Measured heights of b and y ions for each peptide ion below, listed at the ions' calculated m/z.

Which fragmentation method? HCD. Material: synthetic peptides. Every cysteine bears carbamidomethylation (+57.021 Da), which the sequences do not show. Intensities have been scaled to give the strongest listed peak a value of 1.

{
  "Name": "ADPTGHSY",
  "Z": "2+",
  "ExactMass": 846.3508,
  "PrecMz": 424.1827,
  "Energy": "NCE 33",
  "peakList": [[182.081,0.32,"y1+"],[187.071,0.35,"b2+"],[269.113,0.23,"y2+"],[331.151,1.00,"y6++"],[406.172,0.26,"y3+"],[463.194,0.28,"y4+"],[564.241,0.77,"y5+"],[661.294,0.51,"y6+"]]
}

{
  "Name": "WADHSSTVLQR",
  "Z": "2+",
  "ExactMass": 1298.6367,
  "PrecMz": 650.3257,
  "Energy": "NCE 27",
  "peakList": [[175.119,0.19,"y1+"],[258.124,0.10,"b2+"],[303.178,0.10,"y2+"],[373.151,0.08,"b3+"],[416.262,0.14,"y3+"],[464.254,0.77,"y8++"],[510.210,0.30,"b4+"],[515.330,0.09,"y4+"],[521.767,0.97,"y9++"],[557.286,0.70,"y10++"],[597.242,0.18,"b5+"],[616.378,0.15,"y5+"],[684.274,0.04,"b6+"],[703.410,0.56,"y6+"],[785.321,0.04,"b7+"],[790.442,1.00,"y7+"],[884.390,0.08,"b8+"],[927.501,0.29,"y8+"],[997.474,0.06,"b9+"],[1042.528,0.30,"y9+"],[1113.565,0.08,"y10+"],[1125.532,0.06,"b10+"]]
}

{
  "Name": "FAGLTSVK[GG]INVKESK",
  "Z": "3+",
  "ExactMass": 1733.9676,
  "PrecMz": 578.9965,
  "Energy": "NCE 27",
  "peakList": [[147.113,0.04,"y1+"],[219.113,0.23,"b2+"],[234.145,0.07,"y2+"],[276.134,0.15,"b3+"],[363.187,0.02,"y3+"],[389.218,0.03,"b4+"],[409.243,0.01,"y7++"],[490.266,0.01,"b5+"],[491.282,0.04,"y4+"],[530.311,0.14,"y8++"],[573.319,0.07,"b10++"],[579.846,0.09,"y9++"],[590.351,0.02,"y5+"],[623.362,0.21,"y10++"],[673.886,0.59,"y11++"],[704.394,0.08,"y6+"],[730.428,0.08,"y12++"],[758.938,1.00,"y13++"],[794.457,0.40,"y14++"],[817.478,0.08,"y7+"],[1059.616,0.09,"y8+"],[1245.716,0.02,"y10+"]]
}

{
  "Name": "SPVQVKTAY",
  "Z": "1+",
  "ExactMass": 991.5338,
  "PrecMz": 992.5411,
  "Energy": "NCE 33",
  "peakList": [[182.081,0.02,"y1+"],[185.092,0.13,"b2+"],[284.160,0.26,"b3+"],[412.219,1.00,"b4+"],[482.261,0.32,"y4+"],[511.287,0.56,"b5+"],[581.329,0.12,"y5+"],[639.382,0.14,"b6+"],[709.388,0.07,"y6+"],[740.430,0.20,"b7+"],[811.467,0.17,"b8+"]]
}

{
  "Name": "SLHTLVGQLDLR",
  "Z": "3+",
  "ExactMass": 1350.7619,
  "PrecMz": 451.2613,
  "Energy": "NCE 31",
  "peakList": [[175.119,0.13,"y1+"],[201.123,0.03,"b2+"],[258.661,0.03,"y4++"],[276.661,0.01,"b5++"],[288.203,1.00,"y2+"],[338.182,0.12,"b3+"],[403.230,0.47,"y3+"],[439.230,0.25,"b4+"],[516.314,0.45,"y4+"],[552.314,0.25,"b5+"],[644.373,0.08,"y5+"],[651.382,0.14,"b6+"],[701.394,0.26,"y6+"],[708.404,0.06,"b7+"],[800.462,0.01,"y7+"],[836.462,0.05,"b8+"]]
}